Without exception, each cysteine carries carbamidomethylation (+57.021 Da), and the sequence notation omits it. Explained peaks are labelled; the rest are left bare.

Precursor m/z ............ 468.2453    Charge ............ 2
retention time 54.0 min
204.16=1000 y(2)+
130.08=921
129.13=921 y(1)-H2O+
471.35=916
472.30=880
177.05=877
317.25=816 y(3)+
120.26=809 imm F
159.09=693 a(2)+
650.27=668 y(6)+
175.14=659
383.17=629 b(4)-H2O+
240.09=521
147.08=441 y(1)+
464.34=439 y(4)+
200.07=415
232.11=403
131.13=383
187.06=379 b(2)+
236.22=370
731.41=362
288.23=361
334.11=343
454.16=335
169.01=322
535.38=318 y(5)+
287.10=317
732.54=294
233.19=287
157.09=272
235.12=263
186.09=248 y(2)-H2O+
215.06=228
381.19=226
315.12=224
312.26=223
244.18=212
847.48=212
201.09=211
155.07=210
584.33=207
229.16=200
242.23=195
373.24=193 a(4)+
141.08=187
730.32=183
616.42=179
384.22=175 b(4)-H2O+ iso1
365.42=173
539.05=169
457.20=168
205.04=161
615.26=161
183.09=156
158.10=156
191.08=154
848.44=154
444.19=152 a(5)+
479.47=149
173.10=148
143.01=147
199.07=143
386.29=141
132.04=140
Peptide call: EGVDAFLGK
Posterior probability: 99%
PTMs: none
Formula: C42H66N10O14
Calculated monoisotopic mass: 934.4760 Da
Explained intensity: 35%
Bonds covered: 7 of 8
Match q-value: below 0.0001
From protein: Enoyl-CoA hydratase/isomerase (MSMEG_4299, A0R088)
Protein positions: 247-255
Organism: Mycolicibacterium smegmatis

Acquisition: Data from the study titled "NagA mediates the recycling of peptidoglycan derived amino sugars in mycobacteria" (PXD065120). The sample derives from Mycolicibacterium smegmatis. Experimental condition: material: whole cells; medium: Middlebrook 7H9; time: mid-exponential phase (OD600 0.8); genotype: nagA deletion mutant. The digest was prepared with trypsin. These spectra were measured on Orbitrap Fusion. Low-resolution MS/MS; allow 0.5 m/z on fragment masses.